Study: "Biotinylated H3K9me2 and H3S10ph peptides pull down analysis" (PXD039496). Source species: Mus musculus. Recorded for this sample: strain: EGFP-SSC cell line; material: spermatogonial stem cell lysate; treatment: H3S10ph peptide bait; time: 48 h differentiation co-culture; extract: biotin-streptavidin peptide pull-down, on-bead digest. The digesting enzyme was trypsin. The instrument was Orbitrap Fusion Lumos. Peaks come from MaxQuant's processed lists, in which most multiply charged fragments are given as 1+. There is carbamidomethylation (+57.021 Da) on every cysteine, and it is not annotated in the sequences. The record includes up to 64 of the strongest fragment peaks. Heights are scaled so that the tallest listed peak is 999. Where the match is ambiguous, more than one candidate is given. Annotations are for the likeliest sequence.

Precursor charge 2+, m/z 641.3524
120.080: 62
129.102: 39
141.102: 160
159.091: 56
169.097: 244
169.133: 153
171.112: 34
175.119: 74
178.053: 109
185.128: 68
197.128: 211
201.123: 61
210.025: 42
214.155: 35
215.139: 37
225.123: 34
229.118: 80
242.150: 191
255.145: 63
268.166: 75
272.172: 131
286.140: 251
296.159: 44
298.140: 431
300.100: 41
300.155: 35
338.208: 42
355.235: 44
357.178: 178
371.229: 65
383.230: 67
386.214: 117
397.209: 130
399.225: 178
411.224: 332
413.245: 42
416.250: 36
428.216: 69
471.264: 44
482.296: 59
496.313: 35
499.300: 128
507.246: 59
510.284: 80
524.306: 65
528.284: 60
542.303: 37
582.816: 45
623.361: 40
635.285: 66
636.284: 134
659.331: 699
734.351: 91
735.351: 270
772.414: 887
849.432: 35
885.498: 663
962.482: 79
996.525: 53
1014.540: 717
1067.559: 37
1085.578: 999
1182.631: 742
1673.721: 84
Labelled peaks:
1085.578  y9
772.414  y6
1182.631  y10
1014.540  y8
659.331  y5
885.498  y7
298.140  PAE internal
411.224  PAEL internal
169.097  PA internal
197.128  b2
141.102  PA-CO internal
169.133  a2
272.172  y2
397.209  b4
499.300  y4
386.214  y3
268.166  b3
175.119  y1
524.306  PAELI internal
255.145  y2-NH3
996.525  y8-H2O
582.816  y10-H2O^2+
1067.559  y9-H2O
Peptide: VPAELICLNPR
Estimated probability: 99%
PTMs: only the fixed ones
Molecular formula: C56H96N16O16S
Calculated mass: 1280.6911 Da
Precursor mass error: -0.7 ppm
Cleavages seen: 10 of 10
Protein match: WD repeat-containing protein 46 (Wdr46, Q9Z0H1)
Location: 508-518
Neutral mass: 1280.690 Da